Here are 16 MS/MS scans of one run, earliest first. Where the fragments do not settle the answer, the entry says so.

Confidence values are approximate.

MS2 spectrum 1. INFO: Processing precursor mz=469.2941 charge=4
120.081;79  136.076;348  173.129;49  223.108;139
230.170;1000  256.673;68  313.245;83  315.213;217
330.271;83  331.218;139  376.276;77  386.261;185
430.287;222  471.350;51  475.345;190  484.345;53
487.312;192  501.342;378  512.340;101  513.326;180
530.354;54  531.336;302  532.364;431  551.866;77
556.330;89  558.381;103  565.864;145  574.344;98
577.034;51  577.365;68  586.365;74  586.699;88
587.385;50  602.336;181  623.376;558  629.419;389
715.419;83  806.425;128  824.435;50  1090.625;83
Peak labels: intact tag at 230.170, y4(2+) at 315.213, b1 at 331.218, b2 at 430.287, int(LK(+229.16)) at 471.350, y2 at 475.345, int(K(+229.16)E) at 487.312, b5(2+) at 501.342, int(PGK(+229.16)) at 512.340, b3-18 at 513.326, b3 at 531.336, y3 at 532.364, b6(2+) at 565.864, b10(3+) at 586.365, b10(3+) 13C at 586.699, int(K(+229.16)ED) at 602.336, b7(2+) at 623.376, y4 at 629.419, int(LK(+229.16)ED) at 715.419
Ranked matches:
1. (+229.16)-TVTLK(+229.16)EDPGK(+229.16)V - confident, 99%
Mods: a TMT 6/10/11-plex tag on the N-terminus, a TMT 6/10/11-plex tag on K5 and a TMT 6/10/11-plex tag on K10 | Source protein: Glutamine--tRNA ligase (QARS1, P47897) | Protein's organism: Homo sapiens | Measured neutral mass: 1873.147 Da | Order not fixed by the main ion series: L4-K5

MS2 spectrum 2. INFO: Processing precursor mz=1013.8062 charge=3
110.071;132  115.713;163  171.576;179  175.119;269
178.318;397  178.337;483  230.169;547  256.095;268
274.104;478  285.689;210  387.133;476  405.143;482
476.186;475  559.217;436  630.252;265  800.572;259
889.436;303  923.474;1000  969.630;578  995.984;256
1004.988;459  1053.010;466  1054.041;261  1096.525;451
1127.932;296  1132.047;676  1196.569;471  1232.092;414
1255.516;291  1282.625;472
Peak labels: y1 at 175.119, intact tag at 230.169, b3-18 at 256.095, b3 at 274.104, b4-18 at 387.133, b4 at 405.143, b5 at 476.186, b6-18 at 559.217, b7-18 at 630.252, y7 at 889.436, y14(2+) at 923.474, y17(2+) at 1053.010, y18(2+) at 1096.525, y19(2+) at 1132.047, y20(2+) at 1196.569, y21(2+) at 1232.092, y22(2+) at 1282.625
Ranked matches:
1. (+42.01)-SGSMATAEASGSDGK(+229.16)GQEVETSVTYYR - probable, 90%
Mods: acetylation on the N-terminus and a TMT 6/10/11-plex tag on K15 | Source protein: Cytochrome b5 type B (CYB5B, O43169) | Protein's organism: Homo sapiens | Measured neutral mass: 3038.397 Da | Order not fixed by the main ion series: S1-S3, G11-D13, G14-E20, T21-Y26

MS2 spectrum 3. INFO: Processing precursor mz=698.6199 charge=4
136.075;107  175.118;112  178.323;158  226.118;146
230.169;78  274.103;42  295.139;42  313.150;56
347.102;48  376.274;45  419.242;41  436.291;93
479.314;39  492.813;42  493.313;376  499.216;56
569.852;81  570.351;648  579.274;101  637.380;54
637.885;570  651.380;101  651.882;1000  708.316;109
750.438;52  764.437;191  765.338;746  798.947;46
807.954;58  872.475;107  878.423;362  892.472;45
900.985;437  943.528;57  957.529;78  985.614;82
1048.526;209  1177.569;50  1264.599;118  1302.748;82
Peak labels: Imm-Y at 136.075, y1 at 175.118, int(PQ) at 226.118, intact tag at 230.169, int(SEG) at 274.103, int(PQS-18) at 295.139, int(PQS) at 313.150, int(GEC(+57.02)) at 347.102, y3 at 419.242, b4(2+) at 436.291, b5(2+) at 493.313, int(PQSEG) at 499.216, b7(2+) at 570.351, y4 at 579.274, b8(2+) at 651.882, y5 at 708.316, b10(2+) at 764.437, y6 at 765.338, b11-18(2+) at 798.947, b11(2+) at 807.954, b12(2+) at 872.475, y7 at 878.423, b13-17(2+) at 892.472, b13(2+) at 900.985, b14(2+) at 957.529, b5 at 985.614, y9 at 1048.526, y10 at 1177.569, y11 at 1264.599, b8 at 1302.748
Ranked matches:
1. (+229.16)-GQVK(+229.16)NPGYPQSEGLLGEC(+57.02)MIR - confident, 99%
Mods: a TMT 6/10/11-plex tag on the N-terminus, a TMT 6/10/11-plex tag on K4 and carbamidomethylation on C18 | Source protein: Endophilin-A2 (SH3GL1, Q99961) | Protein's organism: Homo sapiens | Measured neutral mass: 2790.450 Da | Order not fixed by the main ion series: G1-K4, P6-G7, P9-Q10, M19-I20

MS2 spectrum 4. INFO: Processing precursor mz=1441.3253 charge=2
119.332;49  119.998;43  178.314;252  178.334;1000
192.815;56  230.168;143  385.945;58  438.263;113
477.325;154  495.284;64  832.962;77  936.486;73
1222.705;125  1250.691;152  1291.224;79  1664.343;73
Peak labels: b2 at 438.263, y2 at 477.325, b3 at 495.284, y20(2+) at 1222.705, y9 at 1250.691, y21(2+) at 1291.224
Ranked matches:
1. (+229.16)-AHGPGLEGGLVGK(+229.16)PAEFTIDTK(+229.16) - possible, 60%
Measured neutral mass: 2880.636 Da

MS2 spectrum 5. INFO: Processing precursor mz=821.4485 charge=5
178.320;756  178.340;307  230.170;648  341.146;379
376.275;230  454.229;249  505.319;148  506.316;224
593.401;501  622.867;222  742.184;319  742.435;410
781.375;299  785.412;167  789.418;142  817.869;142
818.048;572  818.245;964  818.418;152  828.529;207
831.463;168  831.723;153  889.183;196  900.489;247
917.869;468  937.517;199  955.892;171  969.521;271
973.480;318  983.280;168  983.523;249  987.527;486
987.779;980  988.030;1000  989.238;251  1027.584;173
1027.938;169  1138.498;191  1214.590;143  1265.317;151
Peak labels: intact tag at 230.170, y1 at 376.275, y2 at 505.319, b2 at 506.316, y6(2+) at 593.401, b4 at 781.375, p-17(5+) at 818.048, p-17(5+) 13C at 818.245, y5 at 828.529, y15(3+) at 917.869, b18(3+) at 973.480, y17(3+) at 989.238, y18(3+) at 1027.584, b7 at 1138.498
Ranked matches:
1. (+229.16)-YIC(+57.02)DNQDTISSK(+229.16)LK(+229.16)EC(+57.02)C(+57.02)DK(+229.16)PLLEK(+229.16) - probable, 90%
Mods: a TMT 6/10/11-plex tag on the N-terminus, carbamidomethylation on C3, a TMT 6/10/11-plex tag on K12, a TMT 6/10/11-plex tag on K14, carbamidomethylation on C16, carbamidomethylation on C17, a TMT 6/10/11-plex tag on K19 and a TMT 6/10/11-plex tag on K24 | Source protein: Albumin (ALB, P02769) | Protein's organism: Bos taurus | Measured neutral mass: 4102.206 Da | Order not fixed by the main ion series: Y1-I2, C3-D4, N5-Q6, T8-I9, S10-D18, P20-L22

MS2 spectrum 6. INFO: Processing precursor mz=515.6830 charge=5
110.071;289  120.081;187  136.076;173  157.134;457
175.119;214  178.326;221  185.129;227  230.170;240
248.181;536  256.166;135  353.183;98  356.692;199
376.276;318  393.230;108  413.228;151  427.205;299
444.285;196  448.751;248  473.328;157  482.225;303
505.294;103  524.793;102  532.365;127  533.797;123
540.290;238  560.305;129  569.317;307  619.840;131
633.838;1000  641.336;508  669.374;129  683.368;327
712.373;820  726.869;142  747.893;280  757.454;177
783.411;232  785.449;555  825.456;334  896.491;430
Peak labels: Imm-H at 110.071, Imm-F at 120.081, int(AI-28) at 157.134, y1 at 175.119, int(AI) at 185.129, intact tag at 230.170, int(AIA) at 256.166, int(PPSA) at 353.183, y6(2+) at 356.692, b5(2+) at 393.230, y7(2+) at 413.228, y3 at 427.205, y8(2+) at 448.751, int(PPSAE) at 482.225, y9(2+) at 505.294, b8-18(2+) at 524.793, b8(2+) at 533.797, y4 at 540.290, b9-18(2+) at 560.305, b9(2+) at 569.317, b10(2+) at 633.838, y5 at 641.336, b11(2+) at 683.368, y6 at 712.373, b12(2+) at 747.893, a5 at 757.454, b13(2+) at 783.411, b5 at 785.449, y7 at 825.456, y8 at 896.491
Ranked matches:
1. (+229.16)-LSFAHPPSAEVEAIALATLHDR - confident, 99%
Mods: a TMT 6/10/11-plex tag on the N-terminus | Source protein: Phosphoribosylformylglycinamidine synthase (PFAS, O15067) | Protein's organism: Homo sapiens | Measured neutral mass: 2573.379 Da | Order not fixed by the main ion series: L1-H5, P6-S8, H20-D21

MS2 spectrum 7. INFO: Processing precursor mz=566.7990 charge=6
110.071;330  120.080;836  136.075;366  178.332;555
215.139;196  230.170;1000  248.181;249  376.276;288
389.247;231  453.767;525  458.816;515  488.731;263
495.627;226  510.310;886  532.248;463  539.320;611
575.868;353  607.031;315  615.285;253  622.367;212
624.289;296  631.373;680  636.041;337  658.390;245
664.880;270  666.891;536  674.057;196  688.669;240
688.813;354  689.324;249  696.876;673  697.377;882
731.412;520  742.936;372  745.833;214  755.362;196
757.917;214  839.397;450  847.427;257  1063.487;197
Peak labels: Imm-H at 110.071, Imm-Y at 136.075, intact tag at 230.170, y6(2+) at 389.247, y7(2+) at 453.767, b5(2+) at 488.731, y8(2+) at 510.310, b6(2+) at 532.248, y13(3+) at 607.031, b8-18(2+) at 615.285, y10-18(2+) at 622.367, b8(2+) at 624.289, y10(2+) at 631.373, y14(3+) at 636.041, y11(2+) at 666.891, y15(3+) at 674.057, b13(3+) at 688.669, b9(2+) at 688.813, y12(2+) at 731.412, b10(2+) at 745.833, b15(3+) at 755.362, b4 at 839.397, b6 at 1063.487
Ranked matches:
1. (+229.16)-WEYMHSPSENSK(+229.16)EAEILEVLRHPR - confident, 99%
Mods: a TMT 6/10/11-plex tag on the N-terminus and a TMT 6/10/11-plex tag on K12 | Source protein: Oxygen-dependent coproporphyrinogen-III oxidase, mitochondrial (CPOX, P36551) | Protein's organism: Homo sapiens | Measured neutral mass: 3394.750 Da | Order not fixed by the main ion series: W1-M4, P7-S8, V19-R24

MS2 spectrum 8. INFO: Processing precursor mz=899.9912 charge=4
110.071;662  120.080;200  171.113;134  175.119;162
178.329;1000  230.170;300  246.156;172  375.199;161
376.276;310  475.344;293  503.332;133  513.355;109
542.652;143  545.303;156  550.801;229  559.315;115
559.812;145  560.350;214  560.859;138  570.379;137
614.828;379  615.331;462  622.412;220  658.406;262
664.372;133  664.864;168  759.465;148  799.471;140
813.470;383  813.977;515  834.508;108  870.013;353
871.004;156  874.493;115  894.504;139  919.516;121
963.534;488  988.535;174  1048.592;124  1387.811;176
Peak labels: Imm-H at 110.071, Imm-F at 120.080, y1 at 175.119, intact tag at 230.170, y2 at 246.156, y3 at 375.199, b5(2+) at 503.332, b10(3+) at 542.652, y5 at 545.303, b6(2+) at 560.350, b8-18(2+) at 658.406, b10(2+) at 813.470, b10(2+) 13C at 813.977, b11(2+) at 870.013
Ranked matches:
1. (+229.16)-K(+229.16)APLHNLTYELPTLNQEQENFLAVEAR - probable, 90%
Mods: a TMT 6/10/11-plex tag on the N-terminus and a TMT 6/10/11-plex tag on K1 | Source protein: Mis18-binding protein 1 (MIS18BP1, Q6P0N0) | Protein's organism: Homo sapiens | Measured neutral mass: 3595.936 Da | Order not fixed by the main ion series: K1-H5, L7-E10, P12-L22, A23-V24

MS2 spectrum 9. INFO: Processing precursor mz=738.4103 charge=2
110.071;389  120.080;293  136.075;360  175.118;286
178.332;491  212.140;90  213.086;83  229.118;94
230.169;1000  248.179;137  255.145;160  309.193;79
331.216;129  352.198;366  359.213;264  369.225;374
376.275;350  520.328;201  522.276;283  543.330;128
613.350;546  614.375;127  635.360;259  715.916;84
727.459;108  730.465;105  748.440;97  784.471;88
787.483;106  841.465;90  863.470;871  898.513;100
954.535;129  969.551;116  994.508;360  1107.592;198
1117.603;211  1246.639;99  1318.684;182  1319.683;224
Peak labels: Imm-Y at 136.075, y1 at 175.118, int(LD) at 229.118, intact tag at 230.169, y2-17 at 255.145, a1 at 331.216, y3-17 at 352.198, b1 at 359.213, y3 at 369.225, b2 at 522.276, y5 at 613.350, b3 at 635.360, b4 at 748.440, y7 at 841.465, b5 at 863.470, y8 at 954.535, b6 at 994.508, b7 at 1107.592, y9 at 1117.603
Ranked matches:
1. (+229.16)-EYLLDMIPPR - confident, 99%
Mods: a TMT 6/10/11-plex tag on the N-terminus | Measured neutral mass: 1474.806 Da | Order not fixed by the main ion series: none

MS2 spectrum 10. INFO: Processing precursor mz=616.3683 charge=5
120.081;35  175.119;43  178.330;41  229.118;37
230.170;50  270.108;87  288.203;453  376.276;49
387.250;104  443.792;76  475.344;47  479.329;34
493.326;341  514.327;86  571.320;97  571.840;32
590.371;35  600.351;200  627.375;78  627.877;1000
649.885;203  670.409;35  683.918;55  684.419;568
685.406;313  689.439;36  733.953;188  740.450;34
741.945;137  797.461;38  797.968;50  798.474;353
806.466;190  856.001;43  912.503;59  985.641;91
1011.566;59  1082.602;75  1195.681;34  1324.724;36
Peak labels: y1 at 175.119, int(DI) at 229.118, intact tag at 230.170, int(PGD) at 270.108, y2 at 288.203, b3(2+) at 387.250, b4(2+) at 443.792, b5(2+) at 493.326, y7(2+) at 514.327, y5 at 571.320, y8(2+) at 571.840, y9(2+) at 600.351, b8(2+) at 627.877, y10(2+) at 649.885, b9(2+) at 684.419, y11(2+) at 685.406, b10(2+) at 733.953, y12(2+) at 741.945, y13-18(2+) at 797.461, y13-18(2+) 13C at 797.968, b11(2+) at 798.474, y13(2+) at 806.466, y14(2+) at 856.001, b5 at 985.641
Ranked matches:
1. (+229.16)-AK(+229.16)DIVPGDIVEIAVGDK(+229.16)VPADIR - confident, 99%
Mods: a TMT 6/10/11-plex tag on the N-terminus, a TMT 6/10/11-plex tag on K2 and a TMT 6/10/11-plex tag on K17 | Source protein: Sarcoplasmic/endoplasmic reticulum calcium ATPase 2 (ATP2A2, P16615) | Protein's organism: Homo sapiens | Measured neutral mass: 3076.805 Da | Order not fixed by the main ion series: A1-D3, P6-D8, K17-V18, P19-D21

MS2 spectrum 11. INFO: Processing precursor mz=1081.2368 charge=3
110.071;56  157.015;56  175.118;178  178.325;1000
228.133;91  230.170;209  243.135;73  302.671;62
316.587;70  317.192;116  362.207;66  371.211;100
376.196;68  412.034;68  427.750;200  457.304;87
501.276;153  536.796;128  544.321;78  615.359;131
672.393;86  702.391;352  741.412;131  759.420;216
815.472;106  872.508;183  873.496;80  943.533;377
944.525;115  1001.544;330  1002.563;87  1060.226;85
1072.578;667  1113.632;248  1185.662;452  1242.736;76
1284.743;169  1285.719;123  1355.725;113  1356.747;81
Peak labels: y1 at 175.118, int(VQ) at 228.133, intact tag at 230.170, int(LE) at 243.135, y3 at 317.192, b2 at 457.304, y5 at 544.321, y6 at 615.359, b4 at 672.393, y7 at 702.391, b5-18 at 741.412, b5 at 759.420, y8 at 815.472, b6 at 872.508, y9 at 943.533, b7 at 1001.544, b8 at 1072.578, y11 at 1113.632, b9 at 1185.662, b10 at 1284.743, y13 at 1355.725
Ranked matches:
1. (+229.16)-VQNTSLEAIVQNASSDNQGIQLSAVQAAR - confident, 99%
Mods: a TMT 6/10/11-plex tag on the N-terminus | Source protein: Importin subunit alpha-3 (KPNA4, O00629) | Protein's organism: Homo sapiens | Measured neutral mass: 3240.689 Da | Order not fixed by the main ion series: V1-Q2, N3-T4, Q11-D16, N17-Q18, G19-I20, V25-Q26

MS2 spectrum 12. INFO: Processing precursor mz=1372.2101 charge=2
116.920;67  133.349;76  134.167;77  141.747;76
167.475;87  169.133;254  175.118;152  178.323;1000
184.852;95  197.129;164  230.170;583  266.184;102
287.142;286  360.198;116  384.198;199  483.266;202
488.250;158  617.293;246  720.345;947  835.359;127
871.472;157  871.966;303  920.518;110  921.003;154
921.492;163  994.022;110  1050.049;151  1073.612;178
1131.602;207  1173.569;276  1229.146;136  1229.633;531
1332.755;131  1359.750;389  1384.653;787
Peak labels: int(PV-28) at 169.133, y1 at 175.118, int(PV) at 197.129, intact tag at 230.170, b2 at 287.142, b3 at 384.198, b4 at 483.266, int(PVYQ) at 488.250, int(PVYQE) at 617.293, y6 at 720.345, y7 at 835.359, y13(2+) at 871.472, y13(2+) 13C at 871.966, y14(2+) at 921.003, y10 at 1173.569, y19(2+) at 1229.146, b9 at 1359.750, y12 at 1384.653
Ranked matches:
1. (+42.01)-MLPVYQEVK(+229.16)PNPLQDANLC(+57.02)SR - confident, 99%
Mods: acetylation on the N-terminus, a TMT 6/10/11-plex tag on K9 and carbamidomethylation on C19 | Source protein: ATP-binding cassette sub-family C member 4 (ABCC4, O15439) | Protein's organism: Homo sapiens | Measured neutral mass: 2742.406 Da | Order not fixed by the main ion series: M1-L2, Y5-E7, P10-N11, P12-Q14, A16-S20

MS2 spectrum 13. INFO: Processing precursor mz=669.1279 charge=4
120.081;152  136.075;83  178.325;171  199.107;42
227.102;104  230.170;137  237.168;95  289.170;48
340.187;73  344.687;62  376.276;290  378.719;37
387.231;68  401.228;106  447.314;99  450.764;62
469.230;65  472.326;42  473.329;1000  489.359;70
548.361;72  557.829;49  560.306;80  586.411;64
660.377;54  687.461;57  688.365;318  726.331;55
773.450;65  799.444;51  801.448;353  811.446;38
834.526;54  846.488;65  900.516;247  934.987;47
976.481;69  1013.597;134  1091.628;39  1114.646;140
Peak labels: Imm-F at 120.081, int(TP) at 199.107, int(PE) at 227.102, intact tag at 230.170, y2(2+) at 237.168, int(PEL) at 340.187, y1 at 376.276, int(PELE) at 469.230, y2 at 473.329, b3 at 560.306, y3 at 586.411, y4 at 687.461, b4 at 688.365, a5 at 773.450, b5 at 801.448, y5 at 834.526, b6 at 900.516, b7 at 1013.597, y8 at 1091.628, b8 at 1114.646
Ranked matches:
1. (+229.16)-LGC(+57.02)QIVLTPELEGAEFTLPK(+229.16) - confident, 99%
Mods: a TMT 6/10/11-plex tag on the N-terminus, carbamidomethylation on C3 and a TMT 6/10/11-plex tag on K20 | Source protein: Ferredoxin-2, mitochondrial (FDX2, Q6P4F2) | Protein's organism: Homo sapiens | Measured neutral mass: 2672.482 Da | Order not fixed by the main ion series: L1-C3, P9-E12, G13-E15

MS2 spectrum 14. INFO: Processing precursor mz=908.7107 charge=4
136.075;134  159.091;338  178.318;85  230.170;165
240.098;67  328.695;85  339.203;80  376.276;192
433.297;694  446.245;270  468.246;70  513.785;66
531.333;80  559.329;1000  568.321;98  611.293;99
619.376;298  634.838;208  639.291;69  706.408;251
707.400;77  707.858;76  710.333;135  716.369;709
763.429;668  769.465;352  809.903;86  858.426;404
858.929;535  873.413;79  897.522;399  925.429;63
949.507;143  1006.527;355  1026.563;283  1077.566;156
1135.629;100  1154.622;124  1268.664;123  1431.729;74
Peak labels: Imm-Y at 136.075, Imm-W at 159.091, intact tag at 230.170, int(PLQ) at 339.203, y1 at 376.276, y2 at 433.297, b2 at 446.245, int(PLQE) at 468.246, a3 at 531.333, b3 at 559.329, y3 at 619.376, y4 at 706.408, y5 at 763.429, b5 at 769.465, y14(2+) at 809.903, y15(2+) at 858.426, y15(2+) 13C at 858.929, b6 at 897.522, y6 at 949.507, y7 at 1006.527, b7 at 1026.563, y8 at 1077.566, b8 at 1154.622, b9 at 1268.664, b10 at 1431.729
Ranked matches:
1. (+229.16)-SEIPLQEQNYLAVDSPPSGGGWAGWGSWGK(+229.16) - confident, 99%
Mods: a TMT 6/10/11-plex tag on the N-terminus and a TMT 6/10/11-plex tag on K30 | Source protein: Protein NOXP20 (FAM114A1, Q8IWE2) | Protein's organism: Homo sapiens | Measured neutral mass: 3630.814 Da | Order not fixed by the main ion series: S1-E2, P4-L5, L11-S15, P17-W22

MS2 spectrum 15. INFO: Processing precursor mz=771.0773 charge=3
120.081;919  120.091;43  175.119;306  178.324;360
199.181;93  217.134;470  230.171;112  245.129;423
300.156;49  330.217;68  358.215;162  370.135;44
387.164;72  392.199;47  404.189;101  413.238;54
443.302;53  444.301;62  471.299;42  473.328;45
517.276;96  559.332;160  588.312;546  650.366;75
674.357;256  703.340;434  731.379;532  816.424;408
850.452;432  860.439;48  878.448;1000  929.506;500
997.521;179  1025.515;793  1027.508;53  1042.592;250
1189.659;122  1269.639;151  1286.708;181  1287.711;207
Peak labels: Imm-F at 120.081, y1 at 175.119, int(FP-28) at 217.134, intact tag at 230.171, int(FP) at 245.129, int(LDA) at 300.156, int(PFI) at 358.215, y3-17 at 387.164, int(FFP) at 392.199, y3 at 404.189, int(ILDA) at 413.238, b2 at 444.301, int(PFII) at 471.299, y4 at 517.276, b3 at 559.332, y5 at 588.312, b4 at 674.357, y6 at 703.340, b5 at 731.379, y7 at 816.424, a6 at 850.452, b6-18 at 860.439, b6 at 878.448, y8 at 929.506, a7 at 997.521, b7 at 1025.515, y9 at 1042.592, y10 at 1189.659, b9 at 1269.639, y11 at 1286.708, y11 13C at 1287.711
Ranked matches:
1. (+229.16)-TLDDGFFPFIILDAINDR - confident, 99%
Mods: a TMT 6/10/11-plex tag on the N-terminus | Source protein: YLP motif-containing protein 1 (YLPM1, P49750) | Protein's organism: Homo sapiens | Measured neutral mass: 2310.210 Da | Order not fixed by the main ion series: T1-L2, N16-D17

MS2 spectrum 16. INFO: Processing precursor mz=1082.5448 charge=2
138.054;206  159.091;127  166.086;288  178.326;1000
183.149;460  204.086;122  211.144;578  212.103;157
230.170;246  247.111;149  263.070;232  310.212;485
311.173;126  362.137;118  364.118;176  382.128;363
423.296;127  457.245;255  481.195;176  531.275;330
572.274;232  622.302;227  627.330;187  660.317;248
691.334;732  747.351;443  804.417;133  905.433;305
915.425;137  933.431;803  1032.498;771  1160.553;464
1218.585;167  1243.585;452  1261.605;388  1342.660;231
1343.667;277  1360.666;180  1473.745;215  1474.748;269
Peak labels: Imm-W at 159.091, int(LP-28) at 183.149, int(LP) at 211.144, intact tag at 230.170, int(VM(+15.99)) at 247.111, int(M(+15.99)D) at 263.070, int(VLP) at 310.212, int(VM(+15.99)D) at 362.137, y3-18 at 364.118, y3 at 382.128, int(VLPL) at 423.296, int(PLVM(+15.99)) at 457.245, y4 at 481.195, b2 at 531.275, int(PLVM(+15.99)D) at 572.274, y6-64 at 627.330, b3 at 660.317, y6 at 691.334, b4 at 747.351, y7 at 804.417, a5 at 905.433, b5-18 at 915.425, b5 at 933.431, b6 at 1032.498, b7 at 1160.553, b8-18 at 1243.585, b8 at 1261.605, b9-18 at 1342.660, b9-18 13C at 1343.667, b9 at 1360.666, b10 at 1473.745, b10 13C at 1474.748
Ranked matches:
1. (+229.16)-WDESWVQTVLPLVM(+15.99)DT - confident, 99%
Mods: a TMT 6/10/11-plex tag on the N-terminus and oxidation on M14 | Source protein: Chitobiosyldiphosphodolichol beta-mannosyltransferase (ALG1, Q9BT22) | Protein's organism: Homo sapiens | Measured neutral mass: 2163.075 Da | Order not fixed by the main ion series: W1-D2, P11-L12, M14-T16

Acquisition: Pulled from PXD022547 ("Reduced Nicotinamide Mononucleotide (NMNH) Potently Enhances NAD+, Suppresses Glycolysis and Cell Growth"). In terms of species, the sample is from Homo sapiens. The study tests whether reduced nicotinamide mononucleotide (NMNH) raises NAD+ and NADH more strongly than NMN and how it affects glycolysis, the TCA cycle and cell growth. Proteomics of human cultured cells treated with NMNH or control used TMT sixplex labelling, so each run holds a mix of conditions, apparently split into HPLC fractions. Recorded for this sample: material: cultured cells. Digestion: trypsin. How were the spectra acquired? On Orbitrap Fusion Lumos, using HCD.